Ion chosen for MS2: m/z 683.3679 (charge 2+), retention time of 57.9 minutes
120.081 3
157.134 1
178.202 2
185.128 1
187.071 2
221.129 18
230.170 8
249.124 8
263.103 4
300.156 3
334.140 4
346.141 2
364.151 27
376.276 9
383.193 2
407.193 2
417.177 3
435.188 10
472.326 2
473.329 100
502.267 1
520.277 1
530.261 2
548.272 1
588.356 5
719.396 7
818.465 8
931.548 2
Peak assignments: 376.276 is y1 +K[TMT6plex], 473.329 is y2 +P, 588.356 is y3 +D, 719.396 is y4 +M, 818.465 is y5 +V, 931.548 is y6 +I, 249.124 is b2 +TF, 364.151 is b3 +D, 435.188 is b4 +A, 548.272 is b5 +I, 346.141 is b3-H2O, 417.177 is b4-H2O, 530.261 is b5-H2O, 221.129 is a2, 407.193 is a4, 520.277 is a5, 157.134 is int. AI-CO, 185.128 is int. AI, 187.071 is int. DA, 263.103 is int. FD, 300.156 is int. DAI, 334.140 is int. FDA, 120.081 is imm(F), 230.170 is tag ion
Hits:
1. TFDAIVMDPK[TMT6plex] (99%)
Chemical formula: C59[13C]4H101N12[15N]O18S
Backbone bonds with an ion: 8 of 9
Taxon: Mus musculus

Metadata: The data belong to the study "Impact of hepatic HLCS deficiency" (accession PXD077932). Source organism: Mus musculus. Conditions of this sample: run type: fraction series; material: liver; genotype: Hlcs floxed; time: 24 h fasted; tmt mix: eGFP-injected control and iCre-injected Hlcs liver knockout; fraction: 16. Protease: trypsin. These are HCD spectra acquired on Orbitrap Fusion Lumos.